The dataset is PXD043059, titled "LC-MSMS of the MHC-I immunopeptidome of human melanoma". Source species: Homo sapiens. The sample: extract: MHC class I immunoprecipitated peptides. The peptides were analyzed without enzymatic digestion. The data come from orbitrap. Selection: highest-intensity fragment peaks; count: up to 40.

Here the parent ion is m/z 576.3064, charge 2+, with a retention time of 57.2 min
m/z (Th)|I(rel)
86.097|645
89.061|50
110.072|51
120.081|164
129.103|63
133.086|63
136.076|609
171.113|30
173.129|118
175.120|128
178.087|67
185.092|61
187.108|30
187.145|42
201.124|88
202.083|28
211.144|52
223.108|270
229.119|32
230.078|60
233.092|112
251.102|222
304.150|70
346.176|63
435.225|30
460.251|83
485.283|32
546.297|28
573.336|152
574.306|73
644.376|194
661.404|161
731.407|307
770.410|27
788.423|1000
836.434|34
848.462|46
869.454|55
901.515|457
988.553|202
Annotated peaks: {"304.150": "y3 +PST", "460.251": "y4 +R", "573.336": "y5 +L", "644.376": "y6 +A", "731.407": "y7 +S", "788.423": "y8 +G", "901.515": "y9 +L", "988.553": "y10 +S", "251.102": "b2 +YS", "848.462": "b8", "770.410": "y8-H2O", "233.092": "b2-H2O", "346.176": "b3-H2O", "223.108": "a2", "171.113": "int(LG)", "173.129": "int(SL-CO)", "185.092": "int(PS)", "201.124": "int(SL)", "86.097": "Imm-L/I", "136.076": "Imm-Y"}
ID: YSLGSALRPST (prob. 99%)
Modified residues: none
Explained intensity: 79%
Bond coverage: 8 of 10
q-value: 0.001
From protein: Vimentin (VIM, P08670)
Species: Homo sapiens